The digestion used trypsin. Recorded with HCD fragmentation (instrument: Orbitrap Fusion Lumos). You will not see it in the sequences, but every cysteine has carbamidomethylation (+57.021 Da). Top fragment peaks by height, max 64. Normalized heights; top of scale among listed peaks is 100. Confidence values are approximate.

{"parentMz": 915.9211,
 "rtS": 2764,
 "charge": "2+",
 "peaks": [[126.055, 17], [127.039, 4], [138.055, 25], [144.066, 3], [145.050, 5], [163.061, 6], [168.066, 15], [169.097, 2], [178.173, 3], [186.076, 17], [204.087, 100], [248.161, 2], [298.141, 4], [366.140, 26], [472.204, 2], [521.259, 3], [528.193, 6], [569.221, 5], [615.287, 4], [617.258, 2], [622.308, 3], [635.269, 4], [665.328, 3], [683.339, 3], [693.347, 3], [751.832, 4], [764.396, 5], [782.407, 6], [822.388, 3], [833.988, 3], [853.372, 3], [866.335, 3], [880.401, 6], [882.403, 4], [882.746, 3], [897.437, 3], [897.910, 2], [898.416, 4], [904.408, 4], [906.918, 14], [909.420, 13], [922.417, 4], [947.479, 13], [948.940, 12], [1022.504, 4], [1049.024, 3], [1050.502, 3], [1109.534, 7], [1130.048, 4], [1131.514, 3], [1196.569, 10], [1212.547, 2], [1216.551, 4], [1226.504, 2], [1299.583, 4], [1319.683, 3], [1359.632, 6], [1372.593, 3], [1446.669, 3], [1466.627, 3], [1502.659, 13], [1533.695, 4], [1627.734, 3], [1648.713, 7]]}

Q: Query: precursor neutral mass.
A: 1829.828 Da; that is (m/z − 1.00728) times 2.

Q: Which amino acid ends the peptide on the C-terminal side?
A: K, that is, lysine.

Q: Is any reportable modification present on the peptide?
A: No.

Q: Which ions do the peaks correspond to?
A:
169.097	b2
248.161	y2
298.141	b3
472.204	b5
521.259	y5
617.258	b6-18
622.308	y6
635.269	b6
693.347	y7
822.388	y8
880.401	y17^2
904.408	b9-18
906.918	precursor-18^2
909.420	y9
922.417	b9
1022.504	y10
1109.534	y11
1196.569	y12
1359.632	y13
1446.669	y14
1533.695	y15

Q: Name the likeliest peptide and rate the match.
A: APESSYSSISEATGSETK 0.99

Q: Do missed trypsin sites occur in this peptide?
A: No missed sites.

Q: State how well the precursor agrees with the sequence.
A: From the calculated m/z, 915.9156, an error of +6.0 ppm follows.

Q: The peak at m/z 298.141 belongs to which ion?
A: Assignment for m/z 298.141: b3, i.e. the first 3 residues (APE), charge 1+.

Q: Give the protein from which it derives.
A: Platelet-activating factor acetylhydrolase IB subunit beta (PAFAH1B1, P43034, Homo sapiens), residues 285 to 302; number of other genes with the same peptide: 3.